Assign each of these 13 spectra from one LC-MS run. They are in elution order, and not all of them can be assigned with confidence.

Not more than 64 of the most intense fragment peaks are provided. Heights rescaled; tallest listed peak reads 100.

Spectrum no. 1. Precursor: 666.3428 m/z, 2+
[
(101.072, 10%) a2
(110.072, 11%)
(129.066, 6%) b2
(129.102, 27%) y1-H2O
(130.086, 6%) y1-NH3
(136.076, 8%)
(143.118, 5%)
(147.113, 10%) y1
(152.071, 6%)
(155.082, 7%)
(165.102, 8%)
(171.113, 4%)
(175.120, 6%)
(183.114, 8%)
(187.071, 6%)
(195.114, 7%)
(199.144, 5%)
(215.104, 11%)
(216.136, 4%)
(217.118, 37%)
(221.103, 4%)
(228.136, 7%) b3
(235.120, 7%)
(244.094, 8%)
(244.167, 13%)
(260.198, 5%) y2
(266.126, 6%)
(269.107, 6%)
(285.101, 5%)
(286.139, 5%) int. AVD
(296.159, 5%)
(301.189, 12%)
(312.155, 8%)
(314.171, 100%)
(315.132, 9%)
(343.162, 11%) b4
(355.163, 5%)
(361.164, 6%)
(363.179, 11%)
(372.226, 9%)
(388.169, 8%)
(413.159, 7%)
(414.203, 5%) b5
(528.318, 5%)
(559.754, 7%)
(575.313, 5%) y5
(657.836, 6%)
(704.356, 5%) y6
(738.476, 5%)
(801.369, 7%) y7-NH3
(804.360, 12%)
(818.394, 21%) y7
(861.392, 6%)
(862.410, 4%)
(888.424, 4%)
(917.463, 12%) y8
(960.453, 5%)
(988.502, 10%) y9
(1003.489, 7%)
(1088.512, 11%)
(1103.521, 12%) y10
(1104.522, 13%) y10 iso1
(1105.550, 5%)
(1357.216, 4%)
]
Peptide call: GAVDAVNENSNIK isolated at M+1
Certainty: high
Formula: C54H91N17O22; Intensity explained: 29%; Protein's organism: Anaerostipes caccae

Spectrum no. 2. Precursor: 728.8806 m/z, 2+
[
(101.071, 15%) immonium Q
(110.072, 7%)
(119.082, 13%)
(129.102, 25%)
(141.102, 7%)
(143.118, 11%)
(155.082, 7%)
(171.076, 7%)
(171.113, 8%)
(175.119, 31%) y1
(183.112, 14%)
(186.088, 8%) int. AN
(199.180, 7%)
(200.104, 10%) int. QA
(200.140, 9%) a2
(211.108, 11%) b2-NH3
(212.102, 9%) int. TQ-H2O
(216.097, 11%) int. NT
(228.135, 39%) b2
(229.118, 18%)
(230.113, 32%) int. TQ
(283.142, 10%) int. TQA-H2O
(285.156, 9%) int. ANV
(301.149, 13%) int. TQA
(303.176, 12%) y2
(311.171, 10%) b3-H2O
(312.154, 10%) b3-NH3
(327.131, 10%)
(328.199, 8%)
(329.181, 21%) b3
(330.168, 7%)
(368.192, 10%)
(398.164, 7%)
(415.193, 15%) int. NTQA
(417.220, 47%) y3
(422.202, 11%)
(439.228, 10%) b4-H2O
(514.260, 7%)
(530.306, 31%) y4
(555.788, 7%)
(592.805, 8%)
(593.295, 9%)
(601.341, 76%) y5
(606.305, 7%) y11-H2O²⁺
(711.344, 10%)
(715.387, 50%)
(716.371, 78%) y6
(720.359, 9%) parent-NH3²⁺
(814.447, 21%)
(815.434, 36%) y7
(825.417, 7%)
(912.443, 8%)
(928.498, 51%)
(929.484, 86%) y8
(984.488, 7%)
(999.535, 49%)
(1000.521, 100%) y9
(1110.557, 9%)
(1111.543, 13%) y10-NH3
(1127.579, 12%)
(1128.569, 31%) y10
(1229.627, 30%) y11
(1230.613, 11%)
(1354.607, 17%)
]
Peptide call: INTQANVN(+0.98)AINQR
Certainty: high
Lower-ranked matches: INTQAN(+0.98)VNAINQR (very low)
Too few site-determining ions to place the modification firmly.
Formula: C59H101N21O22; Intensity explained: 64%; Protein's organism: Anaerostipes caccae

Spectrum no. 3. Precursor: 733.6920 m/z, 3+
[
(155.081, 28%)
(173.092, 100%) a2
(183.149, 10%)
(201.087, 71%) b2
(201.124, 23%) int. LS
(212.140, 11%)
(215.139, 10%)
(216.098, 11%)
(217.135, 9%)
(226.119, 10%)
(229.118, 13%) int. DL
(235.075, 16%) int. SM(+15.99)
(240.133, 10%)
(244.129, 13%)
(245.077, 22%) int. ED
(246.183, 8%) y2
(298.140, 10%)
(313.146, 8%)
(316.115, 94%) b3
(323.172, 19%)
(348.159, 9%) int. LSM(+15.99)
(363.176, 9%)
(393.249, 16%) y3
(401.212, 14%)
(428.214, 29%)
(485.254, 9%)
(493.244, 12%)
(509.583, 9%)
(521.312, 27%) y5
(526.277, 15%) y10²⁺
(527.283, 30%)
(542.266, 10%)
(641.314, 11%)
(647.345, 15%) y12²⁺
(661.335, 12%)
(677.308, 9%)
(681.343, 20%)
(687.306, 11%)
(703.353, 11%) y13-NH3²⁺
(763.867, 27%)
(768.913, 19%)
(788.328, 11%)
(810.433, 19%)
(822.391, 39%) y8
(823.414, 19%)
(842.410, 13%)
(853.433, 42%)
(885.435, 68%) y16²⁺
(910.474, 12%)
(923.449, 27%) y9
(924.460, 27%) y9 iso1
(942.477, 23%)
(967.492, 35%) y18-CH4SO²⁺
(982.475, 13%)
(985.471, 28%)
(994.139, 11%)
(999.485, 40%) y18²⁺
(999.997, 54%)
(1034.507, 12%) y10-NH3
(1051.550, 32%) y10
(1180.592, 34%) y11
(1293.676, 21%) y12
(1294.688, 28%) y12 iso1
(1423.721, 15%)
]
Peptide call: AEDLSM(+15.99)LELEKTGEDGAFVK isolated at M+1
Certainty: very high
Formula: C94H152N22O36S; Intensity explained: 56%; Protein's organism: Anaerostipes caccae

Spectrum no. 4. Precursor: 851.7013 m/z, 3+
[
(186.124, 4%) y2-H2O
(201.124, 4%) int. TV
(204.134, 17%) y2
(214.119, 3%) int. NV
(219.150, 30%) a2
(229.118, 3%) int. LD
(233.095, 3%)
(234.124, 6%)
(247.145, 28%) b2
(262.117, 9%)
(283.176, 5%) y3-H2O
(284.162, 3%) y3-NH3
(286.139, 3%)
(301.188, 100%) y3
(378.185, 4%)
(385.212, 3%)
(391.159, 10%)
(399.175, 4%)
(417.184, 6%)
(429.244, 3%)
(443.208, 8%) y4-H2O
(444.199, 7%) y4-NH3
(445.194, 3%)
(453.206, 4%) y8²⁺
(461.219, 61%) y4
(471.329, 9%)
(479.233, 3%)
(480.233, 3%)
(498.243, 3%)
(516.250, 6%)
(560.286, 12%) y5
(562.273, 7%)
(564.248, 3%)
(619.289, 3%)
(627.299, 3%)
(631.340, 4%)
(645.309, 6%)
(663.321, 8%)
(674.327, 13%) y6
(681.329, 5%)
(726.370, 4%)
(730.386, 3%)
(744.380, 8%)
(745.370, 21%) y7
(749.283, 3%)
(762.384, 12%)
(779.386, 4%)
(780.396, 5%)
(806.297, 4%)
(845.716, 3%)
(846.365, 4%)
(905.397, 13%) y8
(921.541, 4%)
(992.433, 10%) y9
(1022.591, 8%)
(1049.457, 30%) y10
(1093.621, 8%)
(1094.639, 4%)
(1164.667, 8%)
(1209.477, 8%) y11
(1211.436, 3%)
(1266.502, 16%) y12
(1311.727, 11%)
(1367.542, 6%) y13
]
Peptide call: FVM(+15.99)TTTVLDC(+57.02)TGC(+57.02)GSC(+57.02)ANVC(+57.02)PGK isolated at M+2
Certainty: very high
Formula: C102H167N29O37S5; Intensity explained: 65%; Protein's organism: Anaerostipes caccae

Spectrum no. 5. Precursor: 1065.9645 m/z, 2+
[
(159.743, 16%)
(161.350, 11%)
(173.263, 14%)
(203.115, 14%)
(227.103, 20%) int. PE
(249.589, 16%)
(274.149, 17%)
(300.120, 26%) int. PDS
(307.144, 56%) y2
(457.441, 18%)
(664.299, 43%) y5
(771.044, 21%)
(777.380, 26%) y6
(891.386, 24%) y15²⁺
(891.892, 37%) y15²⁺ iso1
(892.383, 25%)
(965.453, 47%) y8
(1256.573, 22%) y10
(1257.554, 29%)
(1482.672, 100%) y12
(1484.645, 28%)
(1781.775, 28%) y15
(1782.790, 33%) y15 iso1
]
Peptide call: FSNPDSPEYQGMIDEIC(+57.02)K isolated at M+1
Certainty: high
Formula: C91H136N22O33S2; Intensity explained: 69%; Protein's organism: Anaerostipes caccae

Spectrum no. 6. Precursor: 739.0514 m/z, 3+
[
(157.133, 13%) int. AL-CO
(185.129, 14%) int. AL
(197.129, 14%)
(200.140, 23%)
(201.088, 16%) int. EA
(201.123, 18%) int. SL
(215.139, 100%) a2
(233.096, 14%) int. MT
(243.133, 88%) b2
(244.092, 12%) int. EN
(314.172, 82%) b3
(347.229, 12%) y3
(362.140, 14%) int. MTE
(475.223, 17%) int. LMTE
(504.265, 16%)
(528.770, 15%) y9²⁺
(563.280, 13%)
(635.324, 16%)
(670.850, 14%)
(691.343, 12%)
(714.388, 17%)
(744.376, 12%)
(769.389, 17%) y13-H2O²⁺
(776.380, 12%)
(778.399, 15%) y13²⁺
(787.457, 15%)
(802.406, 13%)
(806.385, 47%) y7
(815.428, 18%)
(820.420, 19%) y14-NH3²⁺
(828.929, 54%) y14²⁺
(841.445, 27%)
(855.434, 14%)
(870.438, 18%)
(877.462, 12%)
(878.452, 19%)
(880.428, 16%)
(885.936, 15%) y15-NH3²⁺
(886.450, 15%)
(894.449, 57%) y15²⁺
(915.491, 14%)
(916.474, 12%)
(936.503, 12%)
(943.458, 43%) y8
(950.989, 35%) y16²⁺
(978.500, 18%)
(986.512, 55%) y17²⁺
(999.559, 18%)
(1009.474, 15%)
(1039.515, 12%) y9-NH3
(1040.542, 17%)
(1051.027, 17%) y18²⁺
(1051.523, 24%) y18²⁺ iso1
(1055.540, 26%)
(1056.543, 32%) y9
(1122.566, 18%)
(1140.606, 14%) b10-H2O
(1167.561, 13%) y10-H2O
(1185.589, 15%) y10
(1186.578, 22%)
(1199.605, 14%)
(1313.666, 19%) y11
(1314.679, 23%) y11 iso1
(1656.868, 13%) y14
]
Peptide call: LEALMTELKELHSENESLK isolated at M+1
Certainty: very high
Formula: C95H160N24O34S; Intensity explained: 65%; Protein's organism: Anaerostipes caccae

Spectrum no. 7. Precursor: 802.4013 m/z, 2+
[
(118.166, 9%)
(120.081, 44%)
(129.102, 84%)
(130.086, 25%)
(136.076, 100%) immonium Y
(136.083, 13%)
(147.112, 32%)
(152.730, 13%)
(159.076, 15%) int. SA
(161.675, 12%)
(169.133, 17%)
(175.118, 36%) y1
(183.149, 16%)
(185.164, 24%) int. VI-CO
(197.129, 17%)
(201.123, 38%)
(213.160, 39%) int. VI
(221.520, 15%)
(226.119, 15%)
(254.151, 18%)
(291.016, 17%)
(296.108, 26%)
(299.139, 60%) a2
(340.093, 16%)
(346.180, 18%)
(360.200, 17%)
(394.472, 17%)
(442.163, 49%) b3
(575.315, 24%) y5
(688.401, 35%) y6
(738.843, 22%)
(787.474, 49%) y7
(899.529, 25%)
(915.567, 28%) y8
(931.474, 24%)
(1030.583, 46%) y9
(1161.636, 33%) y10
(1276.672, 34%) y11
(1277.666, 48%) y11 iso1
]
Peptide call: YYDMDKVIESALR isolated at M+1
Certainty: very high
Formula: C71H111N17O23S; Intensity explained: 53%; Protein's organism: Anaerostipes caccae

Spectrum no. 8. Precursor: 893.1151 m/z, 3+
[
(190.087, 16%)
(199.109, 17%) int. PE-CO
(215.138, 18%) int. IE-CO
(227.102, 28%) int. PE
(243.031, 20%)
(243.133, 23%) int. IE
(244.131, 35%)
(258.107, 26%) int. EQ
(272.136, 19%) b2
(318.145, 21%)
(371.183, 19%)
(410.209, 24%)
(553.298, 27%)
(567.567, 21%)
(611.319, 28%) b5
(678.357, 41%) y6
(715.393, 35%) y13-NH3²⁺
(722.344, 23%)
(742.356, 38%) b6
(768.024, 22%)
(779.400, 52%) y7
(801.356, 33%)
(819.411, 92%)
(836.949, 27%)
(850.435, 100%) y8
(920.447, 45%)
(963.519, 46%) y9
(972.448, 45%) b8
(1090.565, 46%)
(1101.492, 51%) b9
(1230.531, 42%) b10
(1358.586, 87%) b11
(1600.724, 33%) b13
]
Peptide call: DRLPEMTEEEQIELLATDGM(+15.99)LVK isolated at M+1
Certainty: very high
Formula: C113H190N28O42S2; Intensity explained: 61%; Protein's organism: Anaerostipes caccae

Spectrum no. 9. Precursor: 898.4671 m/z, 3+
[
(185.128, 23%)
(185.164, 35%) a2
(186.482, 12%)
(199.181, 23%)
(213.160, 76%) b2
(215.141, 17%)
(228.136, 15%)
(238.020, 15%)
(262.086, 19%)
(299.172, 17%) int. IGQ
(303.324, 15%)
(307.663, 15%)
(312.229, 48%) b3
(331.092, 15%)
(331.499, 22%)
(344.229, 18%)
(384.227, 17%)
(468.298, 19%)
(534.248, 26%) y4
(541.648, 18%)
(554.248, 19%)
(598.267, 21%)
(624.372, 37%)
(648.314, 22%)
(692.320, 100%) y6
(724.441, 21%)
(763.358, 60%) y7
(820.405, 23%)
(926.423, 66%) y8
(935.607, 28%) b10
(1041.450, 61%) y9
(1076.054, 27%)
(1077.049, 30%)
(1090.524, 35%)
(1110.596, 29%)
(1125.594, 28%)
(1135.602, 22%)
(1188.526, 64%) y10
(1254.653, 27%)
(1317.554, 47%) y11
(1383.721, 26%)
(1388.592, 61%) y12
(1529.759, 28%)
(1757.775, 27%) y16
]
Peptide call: VLVIGSGPIVIGQAAEFDYAGTQAC(+57.02)R isolated at M+1
Certainty: high
Formula: C119H190N32O37S; Intensity explained: 52%; Protein's organism: Anaerostipes caccae

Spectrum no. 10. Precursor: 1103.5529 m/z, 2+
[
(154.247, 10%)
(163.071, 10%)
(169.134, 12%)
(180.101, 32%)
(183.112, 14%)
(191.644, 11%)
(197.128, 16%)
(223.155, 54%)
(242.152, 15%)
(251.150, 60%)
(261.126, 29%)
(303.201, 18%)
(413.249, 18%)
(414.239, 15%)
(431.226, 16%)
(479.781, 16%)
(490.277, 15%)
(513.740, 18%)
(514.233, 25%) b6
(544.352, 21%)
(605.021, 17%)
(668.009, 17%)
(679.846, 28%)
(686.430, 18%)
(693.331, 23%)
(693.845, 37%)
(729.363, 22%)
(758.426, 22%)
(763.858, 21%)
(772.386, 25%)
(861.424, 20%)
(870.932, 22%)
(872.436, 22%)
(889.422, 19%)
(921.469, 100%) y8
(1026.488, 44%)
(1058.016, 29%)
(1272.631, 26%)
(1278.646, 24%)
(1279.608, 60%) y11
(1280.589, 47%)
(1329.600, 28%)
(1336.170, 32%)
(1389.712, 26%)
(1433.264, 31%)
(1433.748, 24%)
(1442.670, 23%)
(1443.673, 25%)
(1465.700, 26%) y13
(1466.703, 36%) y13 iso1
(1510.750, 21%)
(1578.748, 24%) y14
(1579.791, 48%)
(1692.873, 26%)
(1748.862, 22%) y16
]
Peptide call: EGGNVGIISVGWDPGMFSLNR isolated at M+1
Certainty: low

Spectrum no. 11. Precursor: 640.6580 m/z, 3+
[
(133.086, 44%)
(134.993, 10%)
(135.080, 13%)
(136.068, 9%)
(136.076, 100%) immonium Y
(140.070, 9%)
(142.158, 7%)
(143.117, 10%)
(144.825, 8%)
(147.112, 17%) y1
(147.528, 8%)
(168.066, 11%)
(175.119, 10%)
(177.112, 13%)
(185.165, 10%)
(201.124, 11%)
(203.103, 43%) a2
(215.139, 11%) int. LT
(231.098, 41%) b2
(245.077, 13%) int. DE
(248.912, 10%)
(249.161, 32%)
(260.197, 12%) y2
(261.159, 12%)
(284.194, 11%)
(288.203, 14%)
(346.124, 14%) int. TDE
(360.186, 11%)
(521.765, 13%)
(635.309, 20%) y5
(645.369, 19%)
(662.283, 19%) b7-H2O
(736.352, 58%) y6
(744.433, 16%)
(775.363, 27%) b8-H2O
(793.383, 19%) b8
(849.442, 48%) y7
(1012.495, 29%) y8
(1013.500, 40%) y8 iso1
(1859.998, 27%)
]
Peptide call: TEATGYGLLYLTDEMLK isolated at M+2
Certainty: very high
Formula: C86H136N18O29S; Intensity explained: 60%; Protein's organism: Anaerostipes caccae

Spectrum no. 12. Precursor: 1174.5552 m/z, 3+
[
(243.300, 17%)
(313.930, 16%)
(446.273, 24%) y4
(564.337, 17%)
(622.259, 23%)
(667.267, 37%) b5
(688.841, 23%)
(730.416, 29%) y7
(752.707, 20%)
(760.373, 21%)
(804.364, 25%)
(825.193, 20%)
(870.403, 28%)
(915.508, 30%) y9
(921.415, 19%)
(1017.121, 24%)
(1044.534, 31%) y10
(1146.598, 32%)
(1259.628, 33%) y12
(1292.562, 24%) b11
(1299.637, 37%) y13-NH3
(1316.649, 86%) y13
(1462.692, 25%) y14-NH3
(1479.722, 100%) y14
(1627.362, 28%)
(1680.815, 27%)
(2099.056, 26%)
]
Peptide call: WSTYEPEDQGVMIAYASIYGNTENAANVLASR isolated at M+1
Certainty: high
Formula: C154H230N40O53S; Intensity explained: 55%; Protein's organism: Anaerostipes caccae

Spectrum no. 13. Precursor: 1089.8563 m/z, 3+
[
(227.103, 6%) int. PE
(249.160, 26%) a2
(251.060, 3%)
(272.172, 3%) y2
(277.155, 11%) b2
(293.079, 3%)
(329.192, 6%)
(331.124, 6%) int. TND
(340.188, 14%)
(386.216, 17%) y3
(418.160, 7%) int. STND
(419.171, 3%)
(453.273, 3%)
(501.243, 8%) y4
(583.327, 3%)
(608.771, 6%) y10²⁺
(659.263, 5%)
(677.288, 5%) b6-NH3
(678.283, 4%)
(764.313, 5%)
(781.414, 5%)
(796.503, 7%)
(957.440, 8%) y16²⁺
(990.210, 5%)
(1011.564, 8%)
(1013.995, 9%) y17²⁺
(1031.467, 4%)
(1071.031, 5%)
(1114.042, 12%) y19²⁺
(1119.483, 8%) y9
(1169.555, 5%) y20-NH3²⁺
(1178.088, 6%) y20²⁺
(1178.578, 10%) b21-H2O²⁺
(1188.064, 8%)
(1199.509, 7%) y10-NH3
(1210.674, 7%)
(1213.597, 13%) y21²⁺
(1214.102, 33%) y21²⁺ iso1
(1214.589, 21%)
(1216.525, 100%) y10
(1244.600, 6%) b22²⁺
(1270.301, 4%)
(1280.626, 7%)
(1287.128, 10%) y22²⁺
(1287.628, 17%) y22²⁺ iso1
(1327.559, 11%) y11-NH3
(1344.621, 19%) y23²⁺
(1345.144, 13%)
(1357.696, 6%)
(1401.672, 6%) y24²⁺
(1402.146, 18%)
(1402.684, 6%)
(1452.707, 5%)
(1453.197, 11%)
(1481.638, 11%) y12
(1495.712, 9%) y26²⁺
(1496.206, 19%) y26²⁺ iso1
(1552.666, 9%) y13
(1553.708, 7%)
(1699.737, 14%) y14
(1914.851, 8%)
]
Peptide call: LYSTNDFAQSILTLFAHQPPENYDDNPR isolated at M+1
Certainty: high
Formula: C146H212N38O48; Intensity explained: 68%; Protein's organism: Anaerostipes caccae

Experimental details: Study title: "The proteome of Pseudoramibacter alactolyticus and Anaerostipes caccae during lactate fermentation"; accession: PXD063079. Species in the dataset: Anaerostipes caccae and Pseudoramibacter alactolyticus. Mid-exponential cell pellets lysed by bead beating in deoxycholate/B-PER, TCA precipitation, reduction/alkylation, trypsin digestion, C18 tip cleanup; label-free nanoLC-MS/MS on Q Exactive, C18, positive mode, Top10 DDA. Sample details: material: cells; time: mid-exponential phase. Digestion was done with trypsin. Setup: Q Exactive, HCD.